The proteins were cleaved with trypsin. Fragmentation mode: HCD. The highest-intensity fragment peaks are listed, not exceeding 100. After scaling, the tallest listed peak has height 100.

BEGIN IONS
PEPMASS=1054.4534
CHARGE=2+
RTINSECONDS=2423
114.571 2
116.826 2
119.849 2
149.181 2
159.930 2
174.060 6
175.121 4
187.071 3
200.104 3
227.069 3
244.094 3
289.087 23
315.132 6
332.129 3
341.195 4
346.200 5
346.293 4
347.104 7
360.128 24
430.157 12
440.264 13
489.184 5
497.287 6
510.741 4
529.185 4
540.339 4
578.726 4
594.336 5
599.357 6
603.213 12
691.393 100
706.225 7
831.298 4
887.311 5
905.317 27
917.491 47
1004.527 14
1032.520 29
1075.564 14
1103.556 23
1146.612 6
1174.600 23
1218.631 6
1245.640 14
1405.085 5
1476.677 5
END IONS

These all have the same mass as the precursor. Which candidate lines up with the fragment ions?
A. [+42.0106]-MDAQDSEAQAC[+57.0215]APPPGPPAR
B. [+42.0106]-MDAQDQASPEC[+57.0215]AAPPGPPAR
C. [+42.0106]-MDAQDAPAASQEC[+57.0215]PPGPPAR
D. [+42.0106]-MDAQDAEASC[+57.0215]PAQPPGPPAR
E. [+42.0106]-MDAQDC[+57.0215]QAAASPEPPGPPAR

E
Tally of matched b and y ions: 9 for A, 9 for B, 9 for C, 9 for D and 13 for E.

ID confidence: 90%
Fragment ions: [(174.060, "b1"), (175.121, "y1"), (187.071, "int(DA)"), (200.104, "int(AQ)"), (244.094, "int(QD)"), (289.087, "b2"), (315.132, "int(DAQ)"), (332.129, "a3"), (360.128, "b3"), (430.157, "int(DAQD)"), (440.264, "y4"), (497.287, "y5"), (594.336, "y6"), (603.213, "b5"), (691.393, "y7"), (917.491, "y9"), (1004.527, "y10"), (1075.564, "y11"), (1146.612, "y12")]